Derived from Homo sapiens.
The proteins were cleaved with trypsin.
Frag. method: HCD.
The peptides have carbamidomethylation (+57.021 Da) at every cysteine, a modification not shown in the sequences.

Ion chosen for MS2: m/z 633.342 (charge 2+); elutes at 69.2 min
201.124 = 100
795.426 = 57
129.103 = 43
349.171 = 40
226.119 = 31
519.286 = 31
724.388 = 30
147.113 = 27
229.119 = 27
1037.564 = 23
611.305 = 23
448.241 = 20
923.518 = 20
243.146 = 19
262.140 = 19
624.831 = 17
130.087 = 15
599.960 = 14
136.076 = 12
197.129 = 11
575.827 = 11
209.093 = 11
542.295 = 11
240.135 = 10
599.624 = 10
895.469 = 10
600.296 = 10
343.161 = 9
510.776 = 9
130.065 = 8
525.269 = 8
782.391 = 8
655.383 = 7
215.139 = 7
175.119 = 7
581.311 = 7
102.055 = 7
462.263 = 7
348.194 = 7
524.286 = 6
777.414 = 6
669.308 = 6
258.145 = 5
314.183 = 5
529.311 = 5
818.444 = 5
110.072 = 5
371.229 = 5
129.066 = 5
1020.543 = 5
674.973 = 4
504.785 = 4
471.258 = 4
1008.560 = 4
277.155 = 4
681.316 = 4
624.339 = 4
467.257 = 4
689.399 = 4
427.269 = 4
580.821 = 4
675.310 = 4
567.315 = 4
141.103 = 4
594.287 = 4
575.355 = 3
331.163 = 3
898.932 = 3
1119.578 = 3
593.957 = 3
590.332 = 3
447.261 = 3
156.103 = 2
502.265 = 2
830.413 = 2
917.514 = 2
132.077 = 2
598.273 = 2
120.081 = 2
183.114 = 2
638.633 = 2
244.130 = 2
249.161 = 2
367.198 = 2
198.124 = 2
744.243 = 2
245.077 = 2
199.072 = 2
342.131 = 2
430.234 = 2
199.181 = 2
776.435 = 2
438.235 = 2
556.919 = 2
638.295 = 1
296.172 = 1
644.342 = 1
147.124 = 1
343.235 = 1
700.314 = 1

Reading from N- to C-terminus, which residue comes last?
Lysine, written K.

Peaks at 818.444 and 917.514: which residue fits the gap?
Subtraction gives 99.070, which matches the residue mass of valine (V) (99.068).

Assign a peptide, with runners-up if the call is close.
DINKALYVSDK
Chance of being right: 0.99

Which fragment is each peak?
147.113: y1
262.140: y2
349.171: y3
448.241: y4
611.305: y5
724.388: y6
795.426: y7
923.518: y8
462.263: y8++
1037.564: y9
519.286: y9++
575.827: y10++
229.119: b2
343.161: b3
471.258: b4
542.295: b5
655.383: b6
818.444: b7
917.514: b8
1119.578: b10
129.103: y1-H2O
130.087: y1-NH3
244.130: y2-H2O
331.163: y3-H2O
430.234: y4-H2O
777.414: y7-H2O
1020.543: y9-NH3
510.776: y9-NH3++
567.315: y10-NH3++
524.286: b5-H2O
525.269: b5-NH3
201.124: a2
624.339: p-H2O++
624.831: p-NH3++
243.146: internal NK
249.161: internal LY-CO
277.155: internal LY
314.183: internal NKA
348.194: internal ALY
427.269: internal INKA
447.261: internal ALYV
136.076: immonium Y

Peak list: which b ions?
b2, b3, b4, b5, b6, b7, b8 and b10.

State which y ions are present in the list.
y1, y2, y3, y4, y5, y6, y7, y8, y9 and y10.